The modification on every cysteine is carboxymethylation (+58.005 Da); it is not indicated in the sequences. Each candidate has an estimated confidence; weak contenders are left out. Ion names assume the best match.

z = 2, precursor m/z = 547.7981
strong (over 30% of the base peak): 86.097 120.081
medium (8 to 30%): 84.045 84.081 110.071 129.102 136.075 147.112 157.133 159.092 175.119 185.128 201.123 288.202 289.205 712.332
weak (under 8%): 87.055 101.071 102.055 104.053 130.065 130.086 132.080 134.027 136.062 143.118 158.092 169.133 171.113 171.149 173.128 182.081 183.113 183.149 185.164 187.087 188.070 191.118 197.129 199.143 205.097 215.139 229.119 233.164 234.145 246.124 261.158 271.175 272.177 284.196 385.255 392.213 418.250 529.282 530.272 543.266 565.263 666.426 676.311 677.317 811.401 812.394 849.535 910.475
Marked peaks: imm K-NH3 at 84.081 | imm L/I at 86.097 | imm F at 120.081 | y1-H2O at 129.102 | y1-NH3 at 130.086 | y1 at 147.112 | a2 at 157.133 | int(VV-CO) at 171.149 | int(IS-CO) at 173.128 | int(IS-H2O) at 183.113 | b2 at 185.128 | int(VV) at 199.143 | int(IS) at 201.123 | int(FG) at 205.097 | y2 at 234.145 | b3 at 284.196 | y5 at 565.263 | y6 at 712.332 | y7 at 811.401 | y8 at 910.475
Proposed peptides:
- ALVVFGCISK | confident, 99%
Chemical formula: C50H83N11O14S
Theoretical neutral mass: 1093.5842 Da
Mass error: -2.3 ppm
Intensity explained: 56%
Cleavages seen: 6 of 9
Precursor neutral mass: 1093.582 Da

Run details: The study covers Callithrix jacchus and Mus musculus. The study tracks how the protein composition of the postsynaptic density changes during brain development in mice (2 to 12 weeks) and common marmosets (0 to 24 months) using label-free proteomics of purified postsynaptic density fractions. This dataset holds a single marmoset brain run, so it supports no within-dataset comparison. Sample details: health: normal; time: adult; extract: postsynaptic density fraction. The enzyme used for digestion was trypsin. Mass spectrometer: Q Exactive HF-X. Fragmentation method: HCD.